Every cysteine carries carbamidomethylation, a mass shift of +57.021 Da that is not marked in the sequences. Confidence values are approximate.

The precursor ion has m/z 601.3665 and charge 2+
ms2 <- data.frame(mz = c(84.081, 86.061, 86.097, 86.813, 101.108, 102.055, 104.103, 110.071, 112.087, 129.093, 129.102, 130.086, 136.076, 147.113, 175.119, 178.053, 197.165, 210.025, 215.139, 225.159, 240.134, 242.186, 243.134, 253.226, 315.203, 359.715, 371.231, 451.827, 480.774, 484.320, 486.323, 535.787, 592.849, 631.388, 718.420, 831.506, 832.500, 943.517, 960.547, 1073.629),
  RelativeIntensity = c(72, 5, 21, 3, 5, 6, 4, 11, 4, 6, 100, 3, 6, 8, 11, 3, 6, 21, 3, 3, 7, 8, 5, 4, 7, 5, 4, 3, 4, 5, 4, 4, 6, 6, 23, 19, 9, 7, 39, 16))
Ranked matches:
* KLEISSGKLAR (prob. 0.99)
Chemical formula: C52H96N16O16; Calculated mass: 1200.7190 Da; Cleavages seen: 6 of 10; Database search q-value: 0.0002; Precursor neutral mass: 1200.718 Da
What each peak is: 84.081 = imm K-NH3, 86.097 = imm L/I, 101.108 = a1, 102.055 = imm E, 112.087 = imm R-NH3, 175.119 = y1, 225.159 = b2-NH3, 242.186 = b2, 359.715 = y7(2+), 371.231 = b3, 480.774 = y9(2+), 592.849 = precursor-NH3(2+), 631.388 = y6, 718.420 = y7, 831.506 = y8, 943.517 = y9-NH3, 960.547 = y9, 1073.629 = y10

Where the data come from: The study covers Homo sapiens and Mus musculus. enzyme=trypsin. Spectra from Q Exactive.